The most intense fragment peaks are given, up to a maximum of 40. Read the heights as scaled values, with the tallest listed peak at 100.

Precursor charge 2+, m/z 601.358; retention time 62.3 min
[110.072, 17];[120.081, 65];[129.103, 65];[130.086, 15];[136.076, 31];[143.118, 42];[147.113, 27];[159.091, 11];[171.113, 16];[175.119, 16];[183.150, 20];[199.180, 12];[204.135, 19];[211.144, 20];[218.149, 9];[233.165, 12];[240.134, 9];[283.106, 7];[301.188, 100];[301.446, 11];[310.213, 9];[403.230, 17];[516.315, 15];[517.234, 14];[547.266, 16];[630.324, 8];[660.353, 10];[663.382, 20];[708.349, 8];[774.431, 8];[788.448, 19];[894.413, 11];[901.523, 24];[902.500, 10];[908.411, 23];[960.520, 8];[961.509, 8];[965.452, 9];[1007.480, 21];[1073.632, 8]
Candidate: KLWFNVIPGK - 0.99
Mods: none
Calculated monoisotopic mass: 1200.7019 Da
Cleavages seen: 4 of 9
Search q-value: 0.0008
From protein: Unconventional myosin-VIIa isoform X1 (myo7bb, A0A8M9PKU5)
Location: 1937-1946
Organism: Danio rerio
Observed mass: 1200.701 Da
Identified fragments: 301.188 (y3), 120.081 (F immonium), 129.103 (y1-H2O), 147.113 (y1), 901.523 (b7), 788.448 (b6), 204.135 (y2), 547.266 (WFNV internal), 130.086 (y1-NH3), 159.091 (W immonium), 310.213 (VIP internal)

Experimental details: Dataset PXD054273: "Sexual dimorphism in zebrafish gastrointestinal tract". The material is from Danio rerio. Experimental condition: material: gastrointestinal tract. Digestion protease: trypsin. Acquired on Q Exactive HF with HCD.